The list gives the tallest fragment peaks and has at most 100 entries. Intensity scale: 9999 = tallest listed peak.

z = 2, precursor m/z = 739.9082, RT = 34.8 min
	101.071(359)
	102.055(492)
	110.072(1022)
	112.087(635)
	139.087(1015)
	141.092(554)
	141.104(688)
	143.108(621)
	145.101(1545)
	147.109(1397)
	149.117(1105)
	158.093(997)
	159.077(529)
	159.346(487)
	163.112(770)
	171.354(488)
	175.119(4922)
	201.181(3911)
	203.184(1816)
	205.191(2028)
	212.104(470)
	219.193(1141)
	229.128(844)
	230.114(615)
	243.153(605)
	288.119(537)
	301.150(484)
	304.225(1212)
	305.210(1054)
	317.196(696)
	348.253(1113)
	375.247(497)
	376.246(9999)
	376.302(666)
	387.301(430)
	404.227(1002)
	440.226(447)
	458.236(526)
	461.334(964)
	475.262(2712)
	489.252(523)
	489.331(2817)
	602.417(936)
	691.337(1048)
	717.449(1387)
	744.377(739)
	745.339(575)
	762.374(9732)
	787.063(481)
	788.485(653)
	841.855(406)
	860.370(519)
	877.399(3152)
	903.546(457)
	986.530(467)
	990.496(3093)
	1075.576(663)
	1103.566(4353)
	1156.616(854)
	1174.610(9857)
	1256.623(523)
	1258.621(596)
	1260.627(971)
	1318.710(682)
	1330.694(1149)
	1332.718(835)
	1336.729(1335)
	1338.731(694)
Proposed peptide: [iTRAQ8plex]-ALIDASEASAAR
Reliability: 99%
Next best: none close
Modifications: an iTRAQ 8-plex tag on the N-terminus | Chemical formula: C55[13C]7H107N18[15N]O22 | Bond coverage: 9 of 11 | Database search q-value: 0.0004 | Precursor neutral mass: 1477.802 Da | Order not fixed by the main ion series: S6-E7
Assignments:
mz,ion
102.055,immonium E
112.087,immonium R-NH3
158.093,y1-NH3
159.077,int(AS)
175.119,y1
212.104,int(ASA-H2O)
229.128,y2-NH3
230.114,int(ASA)
288.119,int(ASE)
301.150,int(ASAA)
317.196,y3
348.253,a1
376.246,b1
404.227,y4
458.236,y5-NH3
461.334,a2
475.262,y5
489.331,b2
602.417,b3
691.337,y7
717.449,b4
744.377,y8-H2O
745.339,y8-NH3
762.374,y8
788.485,b5
860.370,y9-NH3
877.399,y9
986.530,b7-H2O
990.496,y10
1075.576,b8
1103.566,y11

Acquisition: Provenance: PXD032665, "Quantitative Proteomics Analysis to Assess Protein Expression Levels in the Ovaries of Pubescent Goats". The sample comes from Capra hircus. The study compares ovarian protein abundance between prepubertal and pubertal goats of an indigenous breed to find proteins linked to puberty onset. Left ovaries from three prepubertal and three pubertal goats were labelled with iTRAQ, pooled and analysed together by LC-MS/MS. Protein cleavage by trypsin. The peptides were measured on Q Exactive HF.